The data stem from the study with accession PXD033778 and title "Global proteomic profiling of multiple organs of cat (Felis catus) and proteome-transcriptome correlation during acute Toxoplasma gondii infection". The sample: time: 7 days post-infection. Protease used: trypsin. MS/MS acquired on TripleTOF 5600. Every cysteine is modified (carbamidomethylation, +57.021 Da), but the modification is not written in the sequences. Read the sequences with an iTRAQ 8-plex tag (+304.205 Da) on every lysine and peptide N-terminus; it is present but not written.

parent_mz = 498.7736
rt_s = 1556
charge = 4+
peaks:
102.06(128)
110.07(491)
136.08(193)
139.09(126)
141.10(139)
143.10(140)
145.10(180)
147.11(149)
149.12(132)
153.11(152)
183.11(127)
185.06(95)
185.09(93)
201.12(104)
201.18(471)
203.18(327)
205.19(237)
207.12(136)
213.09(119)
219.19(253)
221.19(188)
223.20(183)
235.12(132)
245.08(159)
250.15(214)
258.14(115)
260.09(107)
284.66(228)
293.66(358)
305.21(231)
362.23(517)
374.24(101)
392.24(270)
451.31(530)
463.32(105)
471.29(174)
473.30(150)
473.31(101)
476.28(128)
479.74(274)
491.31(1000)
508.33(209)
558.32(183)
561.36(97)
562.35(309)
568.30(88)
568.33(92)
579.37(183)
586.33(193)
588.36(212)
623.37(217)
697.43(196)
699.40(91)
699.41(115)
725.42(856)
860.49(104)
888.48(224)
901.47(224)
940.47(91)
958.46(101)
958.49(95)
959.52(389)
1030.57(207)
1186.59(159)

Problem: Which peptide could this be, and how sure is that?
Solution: {"SVPHYAAIEPDGK": "90%"}

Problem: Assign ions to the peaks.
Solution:
m/z 102.06: imm(E)
m/z 110.07: imm(H)
m/z 136.08: imm(Y)
m/z 305.21: tag ion
m/z 392.24: b1
m/z 451.31: y1
m/z 463.32: a2
m/z 473.30: b2-H2O
m/z 491.31: b2
m/z 508.33: y2
m/z 588.36: b3
m/z 623.37: y3
m/z 697.43: a4
m/z 725.42: b4
m/z 860.49: a5
m/z 888.48: b5
m/z 959.52: b6
m/z 1030.57: b7

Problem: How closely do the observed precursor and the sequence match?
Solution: -14.3 ppm, based on a calculated m/z of 498.7807.

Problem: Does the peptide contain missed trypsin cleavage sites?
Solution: It has none.

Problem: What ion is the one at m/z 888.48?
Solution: m/z 888.48 is due to b5, that is, the first 5 residues (SVPHY), charge 1+.